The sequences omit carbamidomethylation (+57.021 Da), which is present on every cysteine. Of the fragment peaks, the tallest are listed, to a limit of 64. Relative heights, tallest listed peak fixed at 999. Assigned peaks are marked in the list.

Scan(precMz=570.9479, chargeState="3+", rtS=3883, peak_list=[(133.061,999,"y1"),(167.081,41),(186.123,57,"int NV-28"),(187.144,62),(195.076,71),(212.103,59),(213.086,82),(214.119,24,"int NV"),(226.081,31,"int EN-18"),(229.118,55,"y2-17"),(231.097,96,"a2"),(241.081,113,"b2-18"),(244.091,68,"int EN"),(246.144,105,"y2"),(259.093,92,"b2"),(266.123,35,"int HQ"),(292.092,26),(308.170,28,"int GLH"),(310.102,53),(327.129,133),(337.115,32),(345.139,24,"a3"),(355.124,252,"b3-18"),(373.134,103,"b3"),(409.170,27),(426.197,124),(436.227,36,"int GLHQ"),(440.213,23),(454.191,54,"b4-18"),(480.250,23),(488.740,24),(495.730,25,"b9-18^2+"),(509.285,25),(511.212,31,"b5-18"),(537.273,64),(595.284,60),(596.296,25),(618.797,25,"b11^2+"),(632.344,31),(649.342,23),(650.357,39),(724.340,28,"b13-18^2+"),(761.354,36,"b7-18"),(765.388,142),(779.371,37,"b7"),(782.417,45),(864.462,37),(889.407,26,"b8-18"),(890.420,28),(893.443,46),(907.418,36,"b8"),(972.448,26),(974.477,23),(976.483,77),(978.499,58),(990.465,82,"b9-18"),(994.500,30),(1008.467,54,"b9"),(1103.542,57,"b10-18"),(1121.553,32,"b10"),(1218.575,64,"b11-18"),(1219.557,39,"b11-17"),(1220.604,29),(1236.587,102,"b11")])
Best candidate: EENVGLHQTLDQTLN
Estimated confidence: 99%
PTMs: none | Molecular formula: C71H115N21O28 | Share of listed intensity explained: 64% | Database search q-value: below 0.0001 | Organism: Homo sapiens | Neutral mass: 1709.822 Da | Cleavage: one end was not made by the enzyme | Residues whose order the peaks leave open: V4-H7, Q12-T13

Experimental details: organism=Homo sapiens. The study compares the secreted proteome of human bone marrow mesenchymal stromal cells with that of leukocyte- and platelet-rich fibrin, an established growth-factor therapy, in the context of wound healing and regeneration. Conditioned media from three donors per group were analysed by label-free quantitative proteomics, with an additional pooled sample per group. Recorded for this sample: material: L-PRF conditioned medium; extract: conditioned medium, 3 kDa ultrafiltration. The enzyme used for digestion was trypsin. Fragmentation by HCD; spectra measured on LTQ Orbitrap Elite.